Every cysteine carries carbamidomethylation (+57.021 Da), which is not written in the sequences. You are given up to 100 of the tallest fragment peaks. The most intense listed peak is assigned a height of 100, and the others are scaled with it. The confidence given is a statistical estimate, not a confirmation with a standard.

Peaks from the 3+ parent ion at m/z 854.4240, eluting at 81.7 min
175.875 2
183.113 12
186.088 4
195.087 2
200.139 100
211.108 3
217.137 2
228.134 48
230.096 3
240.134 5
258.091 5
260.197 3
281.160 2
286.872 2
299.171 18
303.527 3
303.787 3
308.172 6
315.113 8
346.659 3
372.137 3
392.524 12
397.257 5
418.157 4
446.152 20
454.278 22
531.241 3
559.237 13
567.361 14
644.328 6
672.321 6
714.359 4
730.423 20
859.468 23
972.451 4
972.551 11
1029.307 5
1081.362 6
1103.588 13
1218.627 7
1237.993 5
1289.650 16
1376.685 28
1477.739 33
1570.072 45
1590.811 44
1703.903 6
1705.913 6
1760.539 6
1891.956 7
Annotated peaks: 186.088 int(AN), 195.087 int(GH), 200.139 a2, 211.108 b2-NH3, 228.134 b2, 230.096 int(PC-CO), 258.091 int(PC), 260.197 y2, 281.160 b3-H2O, 299.171 b3, 308.172 int(LGH), 315.113 int(PCG), 397.257 y3, 446.152 int(PCGM), 454.278 y4, 559.237 int(PCGML), 567.361 y5, 672.321 int(PCGMLL), 730.423 y6, 859.468 y7, 972.551 y8, 1103.588 y9, 1218.627 y10, 1289.650 y11, 1376.685 y12, 1477.739 y13, 1590.811 y14, 1703.903 y15, 1891.956 y17
First choice: NIANPCGMLLTSADMLEYLGHIK
Probability correct: 0.99
Alternative assignments: none close
Mods: only the fixed ones
Chemical formula: C111H181N29O34S3
Precursor mass error: +0.5 ppm
Explained intensity: 78%
Cleavages seen: 17 of 22
Protein match: Isocitrate dehydrogenase [NAD] subunit, mitochondrial (G4V5Y0)
Residues: 331-353
Protein's organism: Schistosoma mansoni
Measured neutral mass: 2560.250 Da
Residues whose order the peaks leave open: N1-I2, N4-C6, G7-M8, I22-K23

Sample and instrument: Source species: Schistosoma mansoni. Recorded for this sample: material: esophageal fragment; time: adult, 45 days after mouse infection. The digesting enzyme was trypsin.